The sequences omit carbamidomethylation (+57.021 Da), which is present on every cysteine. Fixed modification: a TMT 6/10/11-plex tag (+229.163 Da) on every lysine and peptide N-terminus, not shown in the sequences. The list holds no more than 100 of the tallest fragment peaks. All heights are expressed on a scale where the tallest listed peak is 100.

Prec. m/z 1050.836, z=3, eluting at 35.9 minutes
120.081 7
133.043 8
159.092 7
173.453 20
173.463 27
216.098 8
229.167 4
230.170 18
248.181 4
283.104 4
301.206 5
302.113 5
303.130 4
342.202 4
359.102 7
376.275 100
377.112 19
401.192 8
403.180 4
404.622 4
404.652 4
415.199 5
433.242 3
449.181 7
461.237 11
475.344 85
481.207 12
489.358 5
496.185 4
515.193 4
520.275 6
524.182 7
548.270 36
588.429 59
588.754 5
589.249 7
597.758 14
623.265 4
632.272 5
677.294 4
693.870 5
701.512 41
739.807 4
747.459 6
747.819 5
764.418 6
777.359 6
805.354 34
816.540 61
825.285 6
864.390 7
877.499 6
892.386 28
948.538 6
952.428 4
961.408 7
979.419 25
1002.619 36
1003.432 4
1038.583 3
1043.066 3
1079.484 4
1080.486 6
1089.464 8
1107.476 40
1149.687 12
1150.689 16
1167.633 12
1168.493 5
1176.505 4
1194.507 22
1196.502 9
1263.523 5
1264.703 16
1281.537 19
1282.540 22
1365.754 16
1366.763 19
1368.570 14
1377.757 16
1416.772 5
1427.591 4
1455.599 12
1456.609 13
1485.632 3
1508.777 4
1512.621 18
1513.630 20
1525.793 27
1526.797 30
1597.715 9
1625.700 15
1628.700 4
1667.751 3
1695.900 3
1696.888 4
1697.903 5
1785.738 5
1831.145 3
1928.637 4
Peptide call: ACSPCSSQSSSSGICTDFWDLLVK (confident)
Calculated mass: 3149.4874 Da
Intensity explained: 78%
Cleavages seen: 22 of 23
Protein match: E3 ubiquitin-protein ligase HUWE1 (HUWE1, Q7Z6Z7)
Taxon: Homo sapiens
Measured neutral mass: 3149.486 Da
Order taken from the database: P4-C5
Ions assigned:
ion	m/z
immonium F	120.081
immonium C(cam)	133.043
immonium W	159.092
internal SQ	216.098
tag ion	230.170
b1	301.206
internal WD	302.113
internal SSQ	303.130
internal DLL	342.202
internal CTD-H2O	359.102
y1	376.275
internal CTD	377.112
internal WDL	415.199
a2	433.242
internal DFW	449.181
b2	461.237
y2	475.344
a3	520.275
internal CTDF	524.182
b3	548.270
y3	588.429
y4	701.512
a5	777.359
b5	805.354
y5	816.540
a6	864.390
b6	892.386
b7-H2O	961.408
b7	979.419
y6	1002.619
a8	1079.484
b8-H2O	1089.464
b8	1107.476
y7	1149.687
y7 M+1	1150.689
b9-H2O	1176.505
b9	1194.507
b10-H2O	1263.523
y8	1264.703
b10	1281.537
b10 M+1	1282.540
y9	1365.754
y9 M+1	1366.763
b11	1368.570
b12	1455.599
b12 M+1	1456.609
y10-NH3	1508.777
b13	1512.621
b13 M+1	1513.630
y10	1525.793
y10 M+1	1526.797
a14	1597.715
b14	1625.700
y12	1695.900
b15	1785.738

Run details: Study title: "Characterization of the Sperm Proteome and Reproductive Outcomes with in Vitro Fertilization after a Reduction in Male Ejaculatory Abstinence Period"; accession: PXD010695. Derived from Homo sapiens. Sample conditions: material: sperm from semen; clinical group: normal. Proteins were subjected to digestion with trypsin. Instrument and fragmentation method: Orbitrap Fusion, HCD.